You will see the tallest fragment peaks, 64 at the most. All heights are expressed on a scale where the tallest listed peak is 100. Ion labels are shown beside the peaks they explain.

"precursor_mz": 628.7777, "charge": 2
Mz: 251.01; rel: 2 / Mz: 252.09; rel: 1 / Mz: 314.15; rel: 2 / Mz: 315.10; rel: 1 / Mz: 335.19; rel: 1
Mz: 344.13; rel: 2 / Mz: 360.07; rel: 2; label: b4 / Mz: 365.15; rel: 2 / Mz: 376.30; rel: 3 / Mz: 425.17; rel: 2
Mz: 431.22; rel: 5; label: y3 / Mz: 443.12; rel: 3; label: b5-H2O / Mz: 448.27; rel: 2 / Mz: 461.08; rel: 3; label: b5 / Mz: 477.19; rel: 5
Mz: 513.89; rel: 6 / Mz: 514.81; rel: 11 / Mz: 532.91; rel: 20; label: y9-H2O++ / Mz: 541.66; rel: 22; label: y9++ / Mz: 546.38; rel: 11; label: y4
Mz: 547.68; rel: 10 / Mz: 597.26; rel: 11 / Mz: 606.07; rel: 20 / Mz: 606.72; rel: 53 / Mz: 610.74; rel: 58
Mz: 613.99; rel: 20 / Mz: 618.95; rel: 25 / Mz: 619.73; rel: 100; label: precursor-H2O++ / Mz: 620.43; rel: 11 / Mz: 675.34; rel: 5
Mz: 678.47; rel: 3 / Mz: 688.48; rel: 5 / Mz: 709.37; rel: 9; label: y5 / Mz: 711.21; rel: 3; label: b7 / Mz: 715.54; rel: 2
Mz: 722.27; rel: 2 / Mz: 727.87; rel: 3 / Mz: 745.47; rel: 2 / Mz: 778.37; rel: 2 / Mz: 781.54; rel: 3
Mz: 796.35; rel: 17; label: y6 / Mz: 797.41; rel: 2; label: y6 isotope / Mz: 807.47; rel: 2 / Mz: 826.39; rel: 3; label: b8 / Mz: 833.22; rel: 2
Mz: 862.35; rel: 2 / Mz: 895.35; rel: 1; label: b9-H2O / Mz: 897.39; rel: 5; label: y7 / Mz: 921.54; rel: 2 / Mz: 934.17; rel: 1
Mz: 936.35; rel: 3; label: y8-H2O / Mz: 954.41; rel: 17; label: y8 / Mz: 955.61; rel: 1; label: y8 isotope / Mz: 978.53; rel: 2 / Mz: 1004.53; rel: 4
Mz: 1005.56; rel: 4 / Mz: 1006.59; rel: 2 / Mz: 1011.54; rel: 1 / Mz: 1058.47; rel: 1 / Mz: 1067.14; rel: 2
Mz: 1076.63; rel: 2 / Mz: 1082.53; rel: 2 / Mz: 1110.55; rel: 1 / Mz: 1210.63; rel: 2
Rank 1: SSQGTSYDSYR[Label:13C(6)]
Confidence in the match: secure
Also possible: none in contention
Mods: a heavy SILAC label on R11; Calculated mass: 1255.5412 Da; Matched intensity: 43%; Bond coverage: 7 of 10; Species: Homo sapiens

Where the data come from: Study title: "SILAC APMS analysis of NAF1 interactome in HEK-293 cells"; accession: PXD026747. The sample is from Homo sapiens. Proteins were subjected to digestion with trypsin. Measurements were performed with LTQ Orbitrap Elite as the instrument. Fragment tolerance: 0.5 m/z.